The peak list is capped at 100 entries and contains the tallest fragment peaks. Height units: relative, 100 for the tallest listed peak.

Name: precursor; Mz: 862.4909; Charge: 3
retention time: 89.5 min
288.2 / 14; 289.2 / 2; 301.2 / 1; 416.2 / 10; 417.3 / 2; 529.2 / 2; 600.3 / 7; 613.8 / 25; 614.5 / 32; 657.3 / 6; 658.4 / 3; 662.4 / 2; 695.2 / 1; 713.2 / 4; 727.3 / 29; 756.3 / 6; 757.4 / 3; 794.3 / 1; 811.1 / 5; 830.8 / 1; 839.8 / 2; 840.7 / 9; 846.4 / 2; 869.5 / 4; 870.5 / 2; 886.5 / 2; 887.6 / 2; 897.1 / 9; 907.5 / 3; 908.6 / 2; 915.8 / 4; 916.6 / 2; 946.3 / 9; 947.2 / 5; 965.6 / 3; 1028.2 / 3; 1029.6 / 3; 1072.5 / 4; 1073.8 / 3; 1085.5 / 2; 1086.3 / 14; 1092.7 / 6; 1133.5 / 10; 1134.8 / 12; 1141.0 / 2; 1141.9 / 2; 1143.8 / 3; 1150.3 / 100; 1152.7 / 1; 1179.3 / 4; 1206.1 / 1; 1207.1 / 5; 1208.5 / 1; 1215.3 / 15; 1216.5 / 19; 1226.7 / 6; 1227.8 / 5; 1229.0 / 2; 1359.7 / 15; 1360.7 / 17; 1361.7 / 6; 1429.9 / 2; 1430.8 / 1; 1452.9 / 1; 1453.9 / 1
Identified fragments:
m/z 288.2: y_2
m/z 416.2: b_2
m/z 417.3: b_2 isotope
m/z 529.2: b_3
m/z 613.8: b_7(2+)
m/z 657.3: b_4
m/z 658.4: b_4 isotope
m/z 727.3: b_9(2+)
m/z 756.3: b_5
m/z 757.4: b_5 isotope
m/z 869.5: b_6
m/z 870.5: b_6 isotope
m/z 907.5: y_7
m/z 908.6: y_7 isotope
m/z 946.3: b_13(2+)
m/z 1085.5: y_16(2+)
m/z 1133.5: y_9
m/z 1134.8: y_17-NH3(2+)
m/z 1226.7: b_7
m/z 1227.8: b_7 isotope
m/z 1359.7: y_11
m/z 1452.9: b_9
Sequences that fit:
#1 [TMT6plex]-ADLQVLK[TMT6plex]PEPELVYEDLR	almost certain, 99%
Calculated monoisotopic mass: 2584.4518 Da
Share of listed intensity explained: 35%
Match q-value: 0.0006
Precursor neutral mass: 2584.451 Da
Peptide ends: one end was not made by the enzyme

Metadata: Sample organism: Homo sapiens. Exploratory study of the host proteome in bronchoalveolar lavage fluid supernatant from tuberculosis patients, comparing active pretreatment TB cases with clinically cured patients at the end of standard 6-month therapy (one of whom later relapsed). All ten patient samples were multiplexed in a single TMT 10-plex set and fractionated into 10 fractions before LC-MS. Recorded for this sample: material: bronchoalveolar lavage fluid supernatant; mixed groups: active TB pretreatment and end of treatment in one TMT set; extract: albumin and IgG depleted, C18 StageTip fractionated peptides; fraction: fraction 5. Digestion: trypsin. Note that the data were acquired on Orbitrap Fusion Lumos with CID fragmentation. MS2 resolution: low (0.5 m/z tolerance).